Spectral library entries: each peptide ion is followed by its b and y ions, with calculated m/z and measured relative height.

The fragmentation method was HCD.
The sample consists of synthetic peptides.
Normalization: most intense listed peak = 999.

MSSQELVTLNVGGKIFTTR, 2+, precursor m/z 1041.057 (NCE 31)
1306.748;999 (y12+),
1092.616;549 (y10+),
1405.816;493 (y13+),
879.505;430 (y8+),
1205.700;402 (y11+),
1518.900;278 (y14+),
978.573;238 (y9+),
563.213;160 (b5+),
524.283;141 (y4+),
676.297;118 (b6+),
775.365;105 (b7+),
932.020;88 (y17++),
1647.943;87 (y15+),
175.119;73 (y1+),
975.536;66 (y18++),
876.413;63 (b8+),
434.170;60 (b4+),
637.367;59 (y5+),
822.483;56 (y7+),
824.475;56 (y15++),
759.954;53 (y14++),
219.080;52 (b2+),
703.412;50 (y13++),
1557.830;48 (b15+),
888.504;40 (y16++),
603.354;39 (y11++)

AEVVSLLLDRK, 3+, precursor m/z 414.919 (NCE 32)
844.525;999 (y7+),
644.409;660 (y5+),
531.325;657 (y4+),
201.087;544 (b2+),
757.493;253 (y6+),
303.214;250 (y2+),
422.766;242 (y7++),
418.241;216 (y3+),
472.300;162 (y8++),
943.594;161 (y8+),
322.708;100 (y5++),
379.250;78 (y6++),
300.155;71 (b3+),
521.835;59 (y9++),
147.113;48 (y1+),
266.166;19 (y4++),
152.111;10 (y2++),
586.356;9 (y10++),
486.256;7 (b5+)

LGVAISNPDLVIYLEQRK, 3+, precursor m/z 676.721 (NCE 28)
787.930;999 (y13++),
879.991;773 (y15++),
844.473;532 (y14++),
687.393;481 (y11++),
341.218;345 (b4+),
270.181;304 (b3+),
744.414;251 (y12++),
958.036;214 (y17++),
836.462;208 (y6+),
171.113;192 (b2+),
949.547;147 (y7+),
147.113;112 (y1+),
454.302;73 (b5+),
673.399;72 (y5+),
1373.779;60 (y11+),
560.315;56 (y4+),
929.525;54 (y16++),
431.272;51 (y3+),
541.334;48 (b6+),
581.353;41 (y9++)

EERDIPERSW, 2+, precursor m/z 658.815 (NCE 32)
594.294;999 (y9++),
674.326;859 (y5+),
787.410;472 (y6+),
530.221;457 (b4+),
529.773;387 (y8++),
556.770;332 (b9++),
643.305;305 (b5+),
513.254;300 (b8++),
869.400;192 (b7+),
902.437;189 (y7+),
448.230;187 (y3+),
292.129;155 (y2+),
415.194;110 (b3+),
205.097;95 (y1+),
577.273;41 (y4+),
259.092;27 (b2+),
740.357;25 (b6+),
337.666;20 (y5++),
370.682;18 (b6++),
435.204;11 (b7++)

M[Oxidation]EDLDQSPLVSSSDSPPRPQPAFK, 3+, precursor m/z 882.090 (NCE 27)
905.478;999 (y17++),
948.994;607 (y18++),
1070.537;606 (y20++),
392.112;462 (b3+),
1013.024;336 (y19++),
1184.593;300 (y22++),
750.876;298 (y14++),
277.085;287 (b2+),
1127.079;244 (y21++),
620.223;223 (b5+),
505.196;182 (b4+),
562.814;145 (y10++),
835.314;131 (b7+),
707.360;112 (y13++),
1124.621;99 (y10+),
800.410;94 (y15++),
1500.744;87 (y14+),
748.282;86 (b6+),
1037.589;70 (y9+),
1249.114;45 (y23++),
519.298;41 (y9++),
856.952;39 (y16++),
462.271;39 (y4+),
1144.519;33 (b10+),
294.181;31 (y2+),
663.844;28 (y12++),
147.113;26 (y1+),
687.382;24 (y6+)

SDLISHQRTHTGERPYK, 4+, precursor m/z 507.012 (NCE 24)
608.327;999 (y15+++),
570.633;711 (y14+++),
532.938;590 (y13+++),
646.670;220 (y16+++),
203.066;205 (b2+),
316.150;149 (b3+),
503.927;99 (y12+++),
626.978;57 (b16+++),
458.241;43 (y11+++),
798.903;25 (y13++),
147.113;23 (y1+),
425.725;20 (y7++),
749.394;17 (y6+),
429.234;15 (b4+),
516.266;14 (b5+),
588.299;13 (b10++),
653.325;13 (b6+),
686.858;13 (y11++),
638.823;11 (b11++),
544.778;11 (y9++)

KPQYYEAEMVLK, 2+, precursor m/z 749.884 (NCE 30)
685.837;999 (y11++),
1140.503;901 (b9+),
260.197;894 (y2+),
1239.571;889 (b10+),
1009.463;882 (b8+),
147.113;622 (y1+),
1145.555;603 (y9+),
1370.666;510 (y11+),
982.491;365 (y8+),
1273.613;355 (y10+),
226.155;344 (b2+),
1352.656;320 (b11+),
490.306;245 (y4+),
819.428;200 (y7+),
359.265;198 (y3+),
690.385;195 (y6+),
505.235;179 (b8++),
354.214;178 (b3+),
517.277;154 (b4+),
880.420;146 (b7+),
570.755;141 (b9++),
809.383;128 (b6+),
680.340;90 (b5+),
619.348;86 (y5+),
620.289;69 (b10++),
440.714;18 (b7++)

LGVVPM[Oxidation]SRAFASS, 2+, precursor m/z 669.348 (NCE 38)
270.181;999 (b3+),
969.446;562 (y9+),
171.113;343 (b2+),
485.227;182 (y9++),
725.358;134 (y7+),
193.082;122 (y2+),
872.393;71 (y8+),
1068.514;53 (y10+),
106.050;52 (y1+),
638.326;34 (y6+),
369.250;28 (b4+),
1224.604;13 (y12+),
264.119;7 (y3+),
534.761;6 (y10++),
1074.576;6 (b10+),
856.471;6 (b8+),
411.187;5 (y4+),
1145.614;5 (b11+)